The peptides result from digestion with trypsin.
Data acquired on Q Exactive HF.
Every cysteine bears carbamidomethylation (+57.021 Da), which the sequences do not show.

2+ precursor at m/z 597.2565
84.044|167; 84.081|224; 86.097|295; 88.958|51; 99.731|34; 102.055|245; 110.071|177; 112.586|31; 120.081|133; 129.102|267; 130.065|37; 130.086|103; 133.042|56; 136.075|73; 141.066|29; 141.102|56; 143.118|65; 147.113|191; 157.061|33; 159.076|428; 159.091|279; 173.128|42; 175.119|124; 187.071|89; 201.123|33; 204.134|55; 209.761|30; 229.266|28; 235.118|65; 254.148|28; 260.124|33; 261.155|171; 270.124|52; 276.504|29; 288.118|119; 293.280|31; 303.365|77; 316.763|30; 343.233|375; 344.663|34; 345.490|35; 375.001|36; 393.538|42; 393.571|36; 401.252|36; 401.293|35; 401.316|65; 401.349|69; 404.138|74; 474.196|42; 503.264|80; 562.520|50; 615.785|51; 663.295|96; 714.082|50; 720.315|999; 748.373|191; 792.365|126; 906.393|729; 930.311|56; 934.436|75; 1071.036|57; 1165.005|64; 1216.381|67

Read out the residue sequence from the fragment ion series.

The neutral mass is 1192.498 Da for the 2+ precursor at m/z 597.2565.

y ladder as read from the C-terminus, with water plus a proton (19.018) as the base:
y1 147.113: +128.095 = K
y3 343.233: +196.120 = a gap that may be P + V (this step gives no order)
y4 503.264: +160.031 = C(+57.02)
y5 663.295: +160.031 = C(+57.02)
y6 720.315: +57.020 = G
y7 906.393: +186.078 = W
Delta mass, final y ion to intact peptide (MH+): 287.11 = a gap that may be T + W (this step gives no order)

Take a proton (1.007) as the start and read the b series from the N-terminus:
b2 159.076: +158.069 = a gap that may be A + S, or G + T (this step gives no order)
b3 288.118: +129.042 = E
b4 474.196: +186.078 = W

Result: [gap 158.069]EWGCC[gap 196.120]K, incomplete where a mass is shown.

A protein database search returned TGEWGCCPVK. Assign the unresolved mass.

158.069: TG, 158.069 by calculation
196.120: PV, 196.121 by calculation
Total: 1192.501 Da calculated, 1192.498 Da from the precursor.

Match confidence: high, 99%
Identified fragments:
imm(E-H2O): 84.044
imm(K-NH3): 84.081
imm(E): 102.055
y1-H2O+: 129.102
y1-NH3+: 130.086
imm(C(cam)): 133.042
b2-H2O+: 141.066
y1+: 147.113
b2+: 159.076
imm(W): 159.091
GE internal: 187.071
a3+: 260.124
b3+: 288.118
y3+: 343.233
WGC internal: 404.138
b4+: 474.196
y4+: 503.264
y5+: 663.295
y6+: 720.315
y7+: 906.393